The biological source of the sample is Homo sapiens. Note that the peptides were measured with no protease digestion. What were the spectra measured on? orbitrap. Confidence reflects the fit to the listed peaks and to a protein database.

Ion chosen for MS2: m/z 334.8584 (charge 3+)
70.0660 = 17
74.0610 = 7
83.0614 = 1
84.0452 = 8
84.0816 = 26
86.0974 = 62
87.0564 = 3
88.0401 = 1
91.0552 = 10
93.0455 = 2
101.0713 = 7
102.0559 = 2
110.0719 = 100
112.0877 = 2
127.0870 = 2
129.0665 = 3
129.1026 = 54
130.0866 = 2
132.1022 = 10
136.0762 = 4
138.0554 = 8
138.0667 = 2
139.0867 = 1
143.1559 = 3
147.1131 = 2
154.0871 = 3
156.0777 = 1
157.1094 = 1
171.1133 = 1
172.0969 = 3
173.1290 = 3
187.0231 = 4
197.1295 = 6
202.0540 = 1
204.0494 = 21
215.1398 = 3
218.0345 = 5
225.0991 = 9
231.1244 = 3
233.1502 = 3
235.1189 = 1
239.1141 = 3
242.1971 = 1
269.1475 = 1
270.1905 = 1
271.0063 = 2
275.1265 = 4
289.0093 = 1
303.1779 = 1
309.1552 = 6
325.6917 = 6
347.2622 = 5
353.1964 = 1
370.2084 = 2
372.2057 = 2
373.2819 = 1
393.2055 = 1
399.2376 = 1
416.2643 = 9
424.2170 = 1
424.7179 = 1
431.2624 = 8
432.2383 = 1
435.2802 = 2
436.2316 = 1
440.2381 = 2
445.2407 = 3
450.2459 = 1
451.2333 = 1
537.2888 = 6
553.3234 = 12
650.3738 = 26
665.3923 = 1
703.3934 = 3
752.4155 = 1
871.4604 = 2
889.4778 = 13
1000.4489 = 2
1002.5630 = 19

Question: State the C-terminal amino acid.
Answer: L/I (leucine or isoleucine).

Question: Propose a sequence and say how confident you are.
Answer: HSKPHRQL, probability 99%

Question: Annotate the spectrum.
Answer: y1+ (132.10) | y3+ (416.26) | y4+ (553.32) | y5+ (650.37) | y5++ (325.69) | b2+ (225.10) | b3+ (353.20) | b4+ (450.25) | b6++ (372.21) | b7+ (871.46) | b7++ (436.23) | y3-NH3+ (399.24) | b4-H2O+ (432.24) | precursor+ (1002.56) | internal PH (235.12) | immonium P (70.07) | immonium Q-NH3 (84.05) | immonium K-NH3 (84.08) | immonium L/I (86.10) | immonium Q (101.07) | immonium H (110.07) | immonium R-NH3 (112.09)

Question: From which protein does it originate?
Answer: Probable ribonuclease ZC3H12B (ZC3H12B, Q5HYM0), residues 73 to 80.

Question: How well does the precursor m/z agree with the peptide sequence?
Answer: Using the theoretical m/z of 334.8579, one obtains an error of +1.5 ppm.

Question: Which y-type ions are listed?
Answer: y1, y3, y4 and y5.